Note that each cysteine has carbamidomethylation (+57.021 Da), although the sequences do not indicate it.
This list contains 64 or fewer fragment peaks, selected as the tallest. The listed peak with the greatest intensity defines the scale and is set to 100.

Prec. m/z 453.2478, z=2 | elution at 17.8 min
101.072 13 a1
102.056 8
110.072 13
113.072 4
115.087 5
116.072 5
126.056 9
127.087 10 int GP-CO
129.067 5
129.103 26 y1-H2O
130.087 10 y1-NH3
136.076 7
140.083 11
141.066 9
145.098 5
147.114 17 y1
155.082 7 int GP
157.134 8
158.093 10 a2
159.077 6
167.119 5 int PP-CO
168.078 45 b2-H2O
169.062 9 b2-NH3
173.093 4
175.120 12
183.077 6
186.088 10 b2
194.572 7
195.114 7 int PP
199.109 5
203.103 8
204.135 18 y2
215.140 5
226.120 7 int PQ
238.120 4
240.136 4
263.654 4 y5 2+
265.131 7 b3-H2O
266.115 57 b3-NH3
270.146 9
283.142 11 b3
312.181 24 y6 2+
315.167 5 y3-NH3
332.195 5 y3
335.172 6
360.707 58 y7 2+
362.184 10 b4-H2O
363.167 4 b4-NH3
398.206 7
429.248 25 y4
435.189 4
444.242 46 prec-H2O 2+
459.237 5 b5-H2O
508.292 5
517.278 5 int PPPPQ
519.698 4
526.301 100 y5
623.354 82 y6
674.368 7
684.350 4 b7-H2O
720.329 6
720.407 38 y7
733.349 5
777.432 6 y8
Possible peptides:
1. QGPPPPQGK (near certain)
Elemental formula: C40H64N12O12; Mass error: +4.8 ppm; Bond coverage: 8 of 8

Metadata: The material is from Homo sapiens. Conditions of this sample: material: saliva; clinical group: healthy; fraction: 4. Peptides were fragmented with HCD.